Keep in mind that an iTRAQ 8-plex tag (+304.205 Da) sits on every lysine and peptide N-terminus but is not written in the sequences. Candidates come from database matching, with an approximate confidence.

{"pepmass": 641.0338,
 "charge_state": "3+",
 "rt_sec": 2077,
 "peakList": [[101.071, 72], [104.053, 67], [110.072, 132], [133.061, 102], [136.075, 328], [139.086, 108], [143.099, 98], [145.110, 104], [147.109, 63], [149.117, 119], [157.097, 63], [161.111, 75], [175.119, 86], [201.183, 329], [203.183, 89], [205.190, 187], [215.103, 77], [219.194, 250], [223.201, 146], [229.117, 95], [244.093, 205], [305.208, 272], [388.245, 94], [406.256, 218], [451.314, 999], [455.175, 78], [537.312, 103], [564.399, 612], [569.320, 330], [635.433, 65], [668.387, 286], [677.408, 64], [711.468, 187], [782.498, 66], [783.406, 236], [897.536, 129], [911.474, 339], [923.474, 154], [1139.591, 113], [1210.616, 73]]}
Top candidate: TYVDQLDAFLK
Match confidence: near certain
Alternatives: -
Modified residues: only the fixed ones | Monoisotopic mass: 1920.0818 Da | Precursor error: -1.2 ppm | Matched intensity: 64% | Observed mass: 1920.080 Da | Order not fixed by the main ion series: none
Labelled peaks:
  451.314 y1
  564.399 y2
  711.468 y3
  782.498 y4
  897.536 y5
  406.256 b1
  569.320 b2
  668.387 b3
  783.406 b4
  911.474 b5
  1139.591 b7
  1210.616 b8
  215.103 internal VD
  229.117 internal LD
  244.093 internal DQ
  101.071 immonium Q
  136.075 immonium Y
  305.208 intact tag

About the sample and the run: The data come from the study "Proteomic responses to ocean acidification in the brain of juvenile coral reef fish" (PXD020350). In terms of species, the sample is from Acanthochromis polyacanthus. Conditions of this sample: material: whole brain; time: juvenile, 5 weeks old; extract: protein, tryptic peptides, SCX fractionated; mixed channels: control and elevated CO2 (short-term, long-term, inter-generational) for sensitive and tolerant parental phenotypes. The sample was digested using trypsin. Data acquired on Q Exactive HF.